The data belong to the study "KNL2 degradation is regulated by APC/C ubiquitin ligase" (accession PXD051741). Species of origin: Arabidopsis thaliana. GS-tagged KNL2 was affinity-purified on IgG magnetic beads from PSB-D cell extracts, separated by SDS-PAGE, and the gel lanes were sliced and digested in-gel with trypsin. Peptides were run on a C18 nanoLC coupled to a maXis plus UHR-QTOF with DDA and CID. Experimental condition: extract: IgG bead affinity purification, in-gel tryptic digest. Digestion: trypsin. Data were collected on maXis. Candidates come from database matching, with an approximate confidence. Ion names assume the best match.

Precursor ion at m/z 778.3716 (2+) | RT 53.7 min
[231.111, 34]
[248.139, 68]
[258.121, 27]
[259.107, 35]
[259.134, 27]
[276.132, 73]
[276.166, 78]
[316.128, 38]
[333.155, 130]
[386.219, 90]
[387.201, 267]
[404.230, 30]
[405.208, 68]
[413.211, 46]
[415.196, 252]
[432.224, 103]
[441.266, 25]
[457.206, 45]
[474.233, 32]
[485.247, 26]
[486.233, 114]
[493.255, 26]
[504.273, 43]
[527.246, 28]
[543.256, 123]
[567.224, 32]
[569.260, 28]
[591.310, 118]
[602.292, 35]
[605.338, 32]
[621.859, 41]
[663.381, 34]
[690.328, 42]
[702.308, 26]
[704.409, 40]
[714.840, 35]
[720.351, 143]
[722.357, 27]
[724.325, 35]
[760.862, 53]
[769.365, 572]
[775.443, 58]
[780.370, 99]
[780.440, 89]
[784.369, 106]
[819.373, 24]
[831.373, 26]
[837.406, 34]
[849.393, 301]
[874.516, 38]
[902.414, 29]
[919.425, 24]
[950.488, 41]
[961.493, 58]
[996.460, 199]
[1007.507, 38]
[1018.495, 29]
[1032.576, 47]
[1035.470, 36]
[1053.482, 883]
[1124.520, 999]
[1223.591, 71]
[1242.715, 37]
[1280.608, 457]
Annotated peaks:
a2	248.139
b2-H2O	258.121
b2-NH3	259.107
b2	276.132
y2	276.166
b3-NH3	316.128
b3	333.155
y3-H2O	387.201
a4	404.230
y3	405.208
b4-NH3	415.196
b4	432.224
b5-H2O	485.247
b5-NH3	486.233
y4	504.273
y9++	527.246
b6-NH3	543.256
y5	591.310
b7-NH3	690.328
y6	720.351
precursor-H2O++	769.365
b8-NH3	819.373
y7	849.393
y8	996.460
y9-H2O	1035.470
y9	1053.482
y10	1124.520
y11	1223.591
y12	1280.608
Likeliest peptide: QFGVAGFEESVETR - secure, 99%
Mods: none; Monoisotopic mass: 1554.7314 Da; Error: -1.8 ppm; Intensity explained: 78%; Neutral mass: 1554.729 Da